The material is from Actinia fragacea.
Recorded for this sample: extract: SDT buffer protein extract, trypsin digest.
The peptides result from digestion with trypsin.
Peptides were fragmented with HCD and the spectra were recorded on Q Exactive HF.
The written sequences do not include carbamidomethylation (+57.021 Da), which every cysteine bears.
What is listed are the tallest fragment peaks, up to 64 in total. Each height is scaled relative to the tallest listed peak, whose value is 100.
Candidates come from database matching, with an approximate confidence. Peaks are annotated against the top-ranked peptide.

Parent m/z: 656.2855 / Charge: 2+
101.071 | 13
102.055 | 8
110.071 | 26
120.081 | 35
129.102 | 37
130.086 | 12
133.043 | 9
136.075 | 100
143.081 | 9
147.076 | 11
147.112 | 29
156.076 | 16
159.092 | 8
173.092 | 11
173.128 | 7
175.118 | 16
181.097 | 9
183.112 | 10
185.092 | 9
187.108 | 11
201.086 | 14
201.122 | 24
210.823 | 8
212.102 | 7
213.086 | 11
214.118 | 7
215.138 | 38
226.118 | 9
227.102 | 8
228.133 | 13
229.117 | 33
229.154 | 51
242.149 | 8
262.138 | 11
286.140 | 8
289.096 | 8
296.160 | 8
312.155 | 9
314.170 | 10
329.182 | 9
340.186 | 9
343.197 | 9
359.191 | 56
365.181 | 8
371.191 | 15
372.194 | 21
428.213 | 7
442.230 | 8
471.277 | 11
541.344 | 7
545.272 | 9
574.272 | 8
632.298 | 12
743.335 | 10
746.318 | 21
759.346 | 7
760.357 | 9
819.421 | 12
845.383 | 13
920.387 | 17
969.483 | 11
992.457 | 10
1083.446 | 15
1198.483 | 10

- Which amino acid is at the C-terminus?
  That is lysine (K).

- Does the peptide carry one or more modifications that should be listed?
  No, none to report.

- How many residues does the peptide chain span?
  Its length is 10 residues.

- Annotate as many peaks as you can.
  y1 147.112, y2 262.138, y3 359.191, y4 545.272, y5 632.298, y6 760.357, y7 920.387, y8 1083.446, y9 1198.483, b2 229.117, y1-H2O 129.102, y1-NH3 130.086, y6-NH3 743.335, a2 201.122, Q immonium 101.071, C(cam) immonium 133.043, Y immonium 136.075, W immonium 159.092

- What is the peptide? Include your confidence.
  LDYCQSWPDK
Estimated confidence: confident

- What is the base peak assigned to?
  The ion Y immonium gives the peak at m/z 136.075; it corresponds to the immonium ion of tyrosine.

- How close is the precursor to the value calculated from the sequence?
  We calculate m/z 656.2873, so the error is -2.8 ppm.

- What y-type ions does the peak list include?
  y1, y2, y3, y4, y5, y6, y7, y8 and y9.